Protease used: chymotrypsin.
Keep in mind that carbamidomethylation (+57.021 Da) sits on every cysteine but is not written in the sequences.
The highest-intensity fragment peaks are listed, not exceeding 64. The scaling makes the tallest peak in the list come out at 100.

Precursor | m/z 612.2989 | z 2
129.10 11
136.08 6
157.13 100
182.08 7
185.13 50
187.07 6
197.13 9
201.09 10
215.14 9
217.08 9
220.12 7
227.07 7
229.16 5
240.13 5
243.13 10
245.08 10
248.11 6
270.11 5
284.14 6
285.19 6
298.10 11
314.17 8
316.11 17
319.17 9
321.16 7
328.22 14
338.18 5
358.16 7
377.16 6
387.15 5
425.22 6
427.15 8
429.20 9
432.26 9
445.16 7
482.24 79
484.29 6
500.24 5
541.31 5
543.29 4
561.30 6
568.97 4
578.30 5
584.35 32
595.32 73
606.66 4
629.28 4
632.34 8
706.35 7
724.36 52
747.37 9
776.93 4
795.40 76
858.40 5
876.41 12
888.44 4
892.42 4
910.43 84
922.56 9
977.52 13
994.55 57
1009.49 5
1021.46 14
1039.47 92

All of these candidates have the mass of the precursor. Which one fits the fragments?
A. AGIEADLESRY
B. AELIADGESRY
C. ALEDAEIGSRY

The answer is C.

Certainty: 99%
Interpreted peaks:
Y immonium: 136.08
a(2): 157.13
y(1): 182.08
b(2): 185.13
int(DA): 187.07
int(AE): 201.09
int(LE-CO): 215.14
int(ED-CO): 217.08
int(ED-H2O): 227.07
int(LE): 243.13
int(ED): 245.08
int(EDA-H2O): 298.10
b(3): 314.17
int(EDA): 316.11
y(2)-NH3: 321.16
y(2): 338.18
int(LED): 358.16
y(3): 425.22
b(4): 429.20
int(EDAE): 445.16
y(4): 482.24
b(5): 500.24
y(5)-NH3: 578.30
y(5): 595.32
b(6): 629.28
y(6)-H2O: 706.35
y(6): 724.36
y(7): 795.40
y(8)-H2O: 892.42
y(8): 910.43
y(9)-H2O: 1021.46
y(9): 1039.47